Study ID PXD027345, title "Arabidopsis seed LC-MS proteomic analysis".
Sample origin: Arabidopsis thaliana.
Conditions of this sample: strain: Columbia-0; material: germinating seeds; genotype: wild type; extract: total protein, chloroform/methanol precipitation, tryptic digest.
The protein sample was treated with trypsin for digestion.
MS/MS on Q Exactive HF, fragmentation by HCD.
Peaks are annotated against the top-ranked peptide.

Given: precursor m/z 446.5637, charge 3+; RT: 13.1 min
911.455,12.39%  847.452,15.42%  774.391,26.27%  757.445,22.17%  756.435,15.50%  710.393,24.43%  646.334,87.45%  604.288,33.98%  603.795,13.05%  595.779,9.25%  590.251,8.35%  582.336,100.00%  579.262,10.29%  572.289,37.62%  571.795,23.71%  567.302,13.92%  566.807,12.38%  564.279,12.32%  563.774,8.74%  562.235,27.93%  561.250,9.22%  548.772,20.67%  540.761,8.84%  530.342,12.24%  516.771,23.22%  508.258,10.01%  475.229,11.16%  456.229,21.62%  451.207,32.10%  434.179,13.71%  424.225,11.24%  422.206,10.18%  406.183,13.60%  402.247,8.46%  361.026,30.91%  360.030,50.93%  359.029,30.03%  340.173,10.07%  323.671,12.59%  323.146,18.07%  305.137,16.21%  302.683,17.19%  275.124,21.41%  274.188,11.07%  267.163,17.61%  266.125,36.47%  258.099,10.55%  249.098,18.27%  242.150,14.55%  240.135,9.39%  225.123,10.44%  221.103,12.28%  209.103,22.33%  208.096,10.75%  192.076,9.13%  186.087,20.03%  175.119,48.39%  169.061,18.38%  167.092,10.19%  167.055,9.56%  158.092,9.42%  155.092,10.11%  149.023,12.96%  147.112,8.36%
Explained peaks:
175.119	y1
274.188	y2
402.247	y3
646.334	y5
323.671	y5++
774.391	y6
911.455	y7
456.229	y7++
548.772	y9++
242.150	b2
158.092	y1-NH3
582.336	y5-CH4SO
710.393	y6-CH4SO
847.452	y7-CH4SO
516.771	y9-CH4SO++
604.288	y10-NH3++
225.123	b2-NH3
323.146	internal GQH
451.207	internal QGQH
Peptide call: LQGQHQPM[Oxidation]QVR
Certainty: 99%
Not ruled out: none
Monoisotopic mass: 1336.6670 Da; Error: +1.7 ppm; Share of listed intensity explained: 42%; Cleavages seen: 7 of 10; Precursor neutral mass: 1336.669 Da